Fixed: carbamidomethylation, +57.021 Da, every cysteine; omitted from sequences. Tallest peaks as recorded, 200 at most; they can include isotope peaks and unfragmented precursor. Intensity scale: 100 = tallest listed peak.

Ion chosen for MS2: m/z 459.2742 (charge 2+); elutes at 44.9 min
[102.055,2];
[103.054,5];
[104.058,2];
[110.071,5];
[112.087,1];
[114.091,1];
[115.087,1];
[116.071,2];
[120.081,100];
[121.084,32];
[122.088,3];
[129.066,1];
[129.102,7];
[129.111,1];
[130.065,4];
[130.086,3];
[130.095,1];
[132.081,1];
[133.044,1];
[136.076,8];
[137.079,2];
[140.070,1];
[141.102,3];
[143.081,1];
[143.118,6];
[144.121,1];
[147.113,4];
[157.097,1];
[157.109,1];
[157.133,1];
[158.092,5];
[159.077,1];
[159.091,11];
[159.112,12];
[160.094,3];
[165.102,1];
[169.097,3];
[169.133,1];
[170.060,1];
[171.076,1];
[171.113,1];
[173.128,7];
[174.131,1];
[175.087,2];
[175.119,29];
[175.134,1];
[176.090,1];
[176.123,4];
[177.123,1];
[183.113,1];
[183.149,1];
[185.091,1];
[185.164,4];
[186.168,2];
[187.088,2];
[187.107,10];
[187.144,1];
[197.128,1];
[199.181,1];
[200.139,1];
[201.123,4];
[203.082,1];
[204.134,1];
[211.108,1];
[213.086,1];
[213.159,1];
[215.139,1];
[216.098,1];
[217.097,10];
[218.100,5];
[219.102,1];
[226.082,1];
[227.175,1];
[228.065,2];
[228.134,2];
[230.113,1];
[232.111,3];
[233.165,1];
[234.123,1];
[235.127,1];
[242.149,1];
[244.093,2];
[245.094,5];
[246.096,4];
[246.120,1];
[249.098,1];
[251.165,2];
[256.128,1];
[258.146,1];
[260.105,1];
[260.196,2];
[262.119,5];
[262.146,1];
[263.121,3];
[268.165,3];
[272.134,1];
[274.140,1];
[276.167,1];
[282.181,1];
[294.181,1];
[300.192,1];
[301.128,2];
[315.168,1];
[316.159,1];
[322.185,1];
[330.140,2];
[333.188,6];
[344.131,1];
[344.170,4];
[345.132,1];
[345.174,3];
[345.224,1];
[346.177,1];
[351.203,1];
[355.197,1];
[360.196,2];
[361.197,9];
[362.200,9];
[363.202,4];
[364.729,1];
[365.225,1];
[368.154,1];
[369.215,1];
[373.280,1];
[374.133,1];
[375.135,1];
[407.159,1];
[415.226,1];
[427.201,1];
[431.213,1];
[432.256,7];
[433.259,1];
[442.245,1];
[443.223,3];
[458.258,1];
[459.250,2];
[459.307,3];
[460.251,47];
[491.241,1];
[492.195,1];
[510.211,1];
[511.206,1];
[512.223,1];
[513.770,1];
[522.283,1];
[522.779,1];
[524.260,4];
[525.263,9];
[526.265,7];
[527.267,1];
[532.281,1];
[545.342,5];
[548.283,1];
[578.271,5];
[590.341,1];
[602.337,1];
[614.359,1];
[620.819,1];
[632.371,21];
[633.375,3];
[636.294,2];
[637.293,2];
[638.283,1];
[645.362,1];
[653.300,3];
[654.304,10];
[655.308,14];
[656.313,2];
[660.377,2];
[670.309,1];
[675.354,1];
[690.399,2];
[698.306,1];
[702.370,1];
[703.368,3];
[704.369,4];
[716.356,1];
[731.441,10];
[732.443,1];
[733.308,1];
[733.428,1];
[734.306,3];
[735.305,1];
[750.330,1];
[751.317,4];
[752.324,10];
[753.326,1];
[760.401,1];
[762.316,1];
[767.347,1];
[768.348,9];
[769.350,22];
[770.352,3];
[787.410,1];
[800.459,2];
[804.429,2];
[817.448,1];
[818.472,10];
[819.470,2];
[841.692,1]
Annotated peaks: 175.119 (y1 +R); 276.167 (y2 +T); 333.188 (y3 +G); 432.256 (y4 +V); 545.342 (y5 +I); 632.371 (y6 +S); 731.441 (y7 +V); 818.472 (y8 +S); 187.107 (b2 +VS); 157.109 (y1-H2O); 158.092 (y1-NH3); 316.159 (y3-NH3); 415.226 (y4-NH3); 614.359 (y6-H2O); 800.459 (y8-H2O); 169.097 (b2-H2O); 268.165 (b3-H2O); 355.197 (b4-H2O); 159.112 (a2); 256.128 (int(SVS-H2O)); 258.146 (int(VGT)); 274.140 (int(SVS)); 282.181 (int(VSI-H2O)); 300.192 (int(VSI)); 112.087 (immonium R-NH3); 176.123 (y1 isotope); 433.259 (y4 isotope); 633.375 (y6 isotope); 732.443 (y7 isotope); 819.470 (y8 isotope)
Peptide: VSVSIVGTR
Probability correct: 99%
Alternatives: none
Chemical formula: C39H72N12O13 | Calculated mass: 916.5342 Da | Precursor error: -0.4 ppm | Matched intensity: 20% | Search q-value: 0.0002 | Protein: Polyunsaturated fatty acid lipoxygenase ALOX15B (ALOX15B, O15296) | Residues: 22-30 | Order not shown by the fragments: none

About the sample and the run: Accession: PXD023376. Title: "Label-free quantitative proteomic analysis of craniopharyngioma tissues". The sample comes from Homo sapiens. Label-free proteomic comparison of the two craniopharyngioma subtypes, adamantinomatous (ACP) and papillary (PCP), using frozen tumor tissue. Six ACP and six PCP tumors were each analysed by single-run LC-MS/MS to find subtype-associated protein changes. Sample details: material: tumor tissue; clinical group: papillary craniopharyngioma. Digestion protease: trypsin. Spectra were recorded on Q Exactive Plus using HCD fragmentation.